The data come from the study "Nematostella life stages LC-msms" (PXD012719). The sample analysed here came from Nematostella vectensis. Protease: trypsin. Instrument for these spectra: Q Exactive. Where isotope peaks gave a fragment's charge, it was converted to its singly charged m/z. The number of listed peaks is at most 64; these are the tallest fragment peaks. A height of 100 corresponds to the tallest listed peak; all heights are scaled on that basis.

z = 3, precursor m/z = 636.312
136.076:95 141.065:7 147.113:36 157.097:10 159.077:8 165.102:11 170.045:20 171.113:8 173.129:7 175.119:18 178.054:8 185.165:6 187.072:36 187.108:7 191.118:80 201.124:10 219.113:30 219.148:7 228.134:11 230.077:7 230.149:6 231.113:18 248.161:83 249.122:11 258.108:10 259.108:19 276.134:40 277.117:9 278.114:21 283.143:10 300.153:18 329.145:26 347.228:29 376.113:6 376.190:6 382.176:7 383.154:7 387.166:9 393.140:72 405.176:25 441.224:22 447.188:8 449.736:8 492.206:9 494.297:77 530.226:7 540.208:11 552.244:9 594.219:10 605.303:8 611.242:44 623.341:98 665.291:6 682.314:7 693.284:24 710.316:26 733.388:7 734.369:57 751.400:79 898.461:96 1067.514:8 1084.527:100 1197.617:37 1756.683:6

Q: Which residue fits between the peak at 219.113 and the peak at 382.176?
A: Observed difference: 163.063. Matching residue: tyrosine (Y). Residue mass: 163.063.

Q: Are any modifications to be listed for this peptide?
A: No, nothing to report.

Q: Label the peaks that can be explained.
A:
m/z 136.076: immonium Y
m/z 147.113: y1
m/z 159.077: internal GE-CO
m/z 171.113: internal LG
m/z 173.129: internal VT-CO
m/z 187.072: internal GE
m/z 191.118: a2
m/z 201.124: internal VT
m/z 219.113: b2
m/z 230.077: internal ND
m/z 230.149: y2-H2O
m/z 248.161: y2
m/z 249.122: internal EF-CO
m/z 258.108: internal QE
m/z 259.108: internal EF-H2O
m/z 276.134: internal FQ
m/z 277.117: internal EF
m/z 278.114: internal YN
m/z 300.153: internal LGE
m/z 329.145: internal NDV
m/z 347.228: y3
m/z 382.176: b3
m/z 387.166: internal EFQ-H2O
m/z 393.140: internal YND
m/z 405.176: internal EFQ
m/z 441.224: y7-NH3++
m/z 449.736: y7++
m/z 492.206: internal YNDV
m/z 494.297: y4
m/z 540.208: internal FYND
m/z 552.244: internal FQEF
m/z 594.219: b5-NH3
m/z 611.242: b5
m/z 623.341: y5
m/z 693.284: b6-NH3
m/z 710.316: b6
m/z 733.388: y6-H2O
m/z 734.369: y6-NH3
m/z 751.400: y6
m/z 898.461: y7
m/z 1067.514: y9-NH3
m/z 1084.527: y9
m/z 1197.617: y10

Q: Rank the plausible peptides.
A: AFYNDVLGEFQEFVTK, very strong

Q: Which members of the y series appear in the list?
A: y1, y2, y3, y4, y5, y6, y7, y9 and y10.